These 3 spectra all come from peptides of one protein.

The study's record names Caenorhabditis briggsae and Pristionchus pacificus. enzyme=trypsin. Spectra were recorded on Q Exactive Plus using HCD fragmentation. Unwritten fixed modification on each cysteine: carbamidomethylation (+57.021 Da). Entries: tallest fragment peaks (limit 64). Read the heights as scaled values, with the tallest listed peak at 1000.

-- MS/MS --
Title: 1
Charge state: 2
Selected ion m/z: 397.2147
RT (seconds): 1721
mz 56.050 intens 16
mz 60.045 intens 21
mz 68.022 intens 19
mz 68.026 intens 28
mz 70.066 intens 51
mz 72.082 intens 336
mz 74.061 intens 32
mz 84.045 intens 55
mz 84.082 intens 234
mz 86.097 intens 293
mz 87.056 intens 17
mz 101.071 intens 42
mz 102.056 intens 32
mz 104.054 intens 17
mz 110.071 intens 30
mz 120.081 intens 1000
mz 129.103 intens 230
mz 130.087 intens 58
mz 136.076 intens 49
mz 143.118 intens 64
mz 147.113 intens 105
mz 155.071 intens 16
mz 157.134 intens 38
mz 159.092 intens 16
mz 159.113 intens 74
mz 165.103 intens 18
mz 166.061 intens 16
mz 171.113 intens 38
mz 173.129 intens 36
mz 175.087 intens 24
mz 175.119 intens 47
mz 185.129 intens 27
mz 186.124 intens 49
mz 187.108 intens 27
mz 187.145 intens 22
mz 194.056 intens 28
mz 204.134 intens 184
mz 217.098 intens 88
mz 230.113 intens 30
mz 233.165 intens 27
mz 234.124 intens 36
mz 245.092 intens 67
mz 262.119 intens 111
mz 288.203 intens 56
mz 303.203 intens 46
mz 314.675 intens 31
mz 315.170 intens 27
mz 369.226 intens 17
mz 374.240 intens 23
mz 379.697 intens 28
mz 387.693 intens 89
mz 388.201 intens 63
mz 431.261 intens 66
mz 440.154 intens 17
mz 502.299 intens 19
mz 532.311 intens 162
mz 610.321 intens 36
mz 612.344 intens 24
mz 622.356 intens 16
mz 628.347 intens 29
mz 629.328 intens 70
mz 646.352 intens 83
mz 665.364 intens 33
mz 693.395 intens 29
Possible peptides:
1. FNTGAVGK, almost certain
Identified fragments: 72.082: Imm-V | 74.061: Imm-T | 84.082: Imm-K-NH3 | 87.056: Imm-N | 120.081: Imm-F | 129.103: y1-H2O+ | 130.087: y1-NH3+ | 143.118: int AV-CO | 147.113: y1+ | 171.113: int AV | 186.124: y2-H2O+ | 187.108: y2-NH3+ | 204.134: y2+ | 230.113: int TGA | 234.124: a2+ | 245.092: b2-NH3+ | 262.119: b2+ | 303.203: y3+ | 314.675: y7-H2O++ | 315.170: y7-NH3++ | 374.240: y4+ | 431.261: y5+ | 532.311: y6+ | 628.347: y7-H2O+ | 629.328: y7-NH3+ | 646.352: y7+

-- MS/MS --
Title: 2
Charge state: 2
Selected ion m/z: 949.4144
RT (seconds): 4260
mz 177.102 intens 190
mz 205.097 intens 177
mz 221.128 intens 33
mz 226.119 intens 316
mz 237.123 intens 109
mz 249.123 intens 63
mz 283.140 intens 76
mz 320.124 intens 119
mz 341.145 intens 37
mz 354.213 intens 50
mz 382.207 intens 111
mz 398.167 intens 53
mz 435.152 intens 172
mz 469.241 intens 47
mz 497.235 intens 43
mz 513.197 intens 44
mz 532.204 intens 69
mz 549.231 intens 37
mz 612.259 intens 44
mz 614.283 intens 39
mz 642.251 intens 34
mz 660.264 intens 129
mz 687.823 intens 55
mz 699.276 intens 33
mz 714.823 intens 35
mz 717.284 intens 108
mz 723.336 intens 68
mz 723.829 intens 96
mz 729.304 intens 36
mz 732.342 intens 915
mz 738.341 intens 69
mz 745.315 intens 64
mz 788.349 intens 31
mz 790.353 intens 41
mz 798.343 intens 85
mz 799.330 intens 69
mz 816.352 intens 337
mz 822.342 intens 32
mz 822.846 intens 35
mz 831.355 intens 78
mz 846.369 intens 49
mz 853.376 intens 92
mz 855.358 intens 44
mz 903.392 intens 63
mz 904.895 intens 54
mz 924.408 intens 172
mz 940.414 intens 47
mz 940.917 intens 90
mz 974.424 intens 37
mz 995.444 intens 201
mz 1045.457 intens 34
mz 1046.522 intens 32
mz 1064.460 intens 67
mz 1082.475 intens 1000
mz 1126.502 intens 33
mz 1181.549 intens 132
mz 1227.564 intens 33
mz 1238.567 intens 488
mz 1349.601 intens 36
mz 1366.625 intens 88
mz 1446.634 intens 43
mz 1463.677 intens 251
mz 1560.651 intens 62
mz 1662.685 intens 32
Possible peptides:
1. GFDDPQGVSAADREDTFA, almost certain
Identified fragments: 177.102: a2+ | 205.097: b2+ | 221.128: int TF-CO | 226.119: int PQ | 237.123: y2+ | 249.123: int TF | 283.140: int PQG | 320.124: b3+ | 341.145: int DPQ | 382.207: int PQGV | 398.167: int DPQG | 435.152: b4+ | 469.241: int PQGVS | 532.204: b5+ | 642.251: b6-H2O+ | 660.264: b6+ | 699.276: b7-H2O+ | 717.284: b7+ | 723.336: y14-H2O++ | 723.829: y14-NH3++ | 732.342: y14++ | 738.341: y6+ | 798.343: b8-H2O+ | 799.330: b8-NH3+ | 816.352: b8+ | 822.846: b16-NH3++ | 831.355: b16++ | 853.376: y7+ | 903.392: b9+ | 904.895: b17++ | 924.408: y8+ | 940.414: p-H2O++ | 940.917: p-H2O++ M+1 | 974.424: b10+ | 995.444: y9+ | 1045.457: b11+ | 1064.460: y10-H2O+ | 1082.475: y10+ | 1181.549: y11+ | 1238.567: y12+ | 1349.601: y13-NH3+ | 1366.625: y13+ | 1463.677: y14+ | 1560.651: b15+

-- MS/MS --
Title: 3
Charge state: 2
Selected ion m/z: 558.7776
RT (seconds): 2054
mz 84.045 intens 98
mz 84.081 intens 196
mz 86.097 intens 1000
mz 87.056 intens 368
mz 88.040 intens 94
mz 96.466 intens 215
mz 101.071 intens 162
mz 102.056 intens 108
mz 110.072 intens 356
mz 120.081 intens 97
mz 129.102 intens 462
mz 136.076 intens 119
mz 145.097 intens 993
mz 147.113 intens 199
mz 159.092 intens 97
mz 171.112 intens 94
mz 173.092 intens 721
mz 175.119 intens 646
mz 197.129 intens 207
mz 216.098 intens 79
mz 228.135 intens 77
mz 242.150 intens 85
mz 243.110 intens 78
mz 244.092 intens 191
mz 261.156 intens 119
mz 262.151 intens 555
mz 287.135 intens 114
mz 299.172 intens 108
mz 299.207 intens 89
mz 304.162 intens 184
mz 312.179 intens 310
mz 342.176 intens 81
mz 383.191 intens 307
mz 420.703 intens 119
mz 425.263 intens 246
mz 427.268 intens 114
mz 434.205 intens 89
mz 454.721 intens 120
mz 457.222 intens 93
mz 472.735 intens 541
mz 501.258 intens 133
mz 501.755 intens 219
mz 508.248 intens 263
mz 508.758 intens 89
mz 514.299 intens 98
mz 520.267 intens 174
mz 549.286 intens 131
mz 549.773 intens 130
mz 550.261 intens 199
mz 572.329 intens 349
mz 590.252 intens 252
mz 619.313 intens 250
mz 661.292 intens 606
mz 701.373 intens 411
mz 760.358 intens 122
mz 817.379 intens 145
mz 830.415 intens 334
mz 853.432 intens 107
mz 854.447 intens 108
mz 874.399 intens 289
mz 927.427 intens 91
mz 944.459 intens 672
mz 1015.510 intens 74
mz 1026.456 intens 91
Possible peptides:
1. TANEEFIHR, almost certain
Identified fragments: 84.045: Imm-E-H2O | 86.097: Imm-L/I | 87.056: Imm-N | 102.056: Imm-E | 110.072: Imm-H | 120.081: Imm-F | 145.097: a2+ | 173.092: b2+ | 175.119: y1+ | 216.098: int NE-CO | 244.092: int NE | 287.135: b3+ | 312.179: y2+ | 425.263: y3+ | 472.735: y7++ | 508.248: y8++ | 549.773: p-H2O++ | 550.261: p-NH3++ | 572.329: y4+ | 701.373: y5+ | 830.415: y6+ | 927.427: y7-NH3+ | 944.459: y7+

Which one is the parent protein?
MPN domain-containing protein (WBGene00114958, A0A8R1UFC7, Pristionchus pacificus).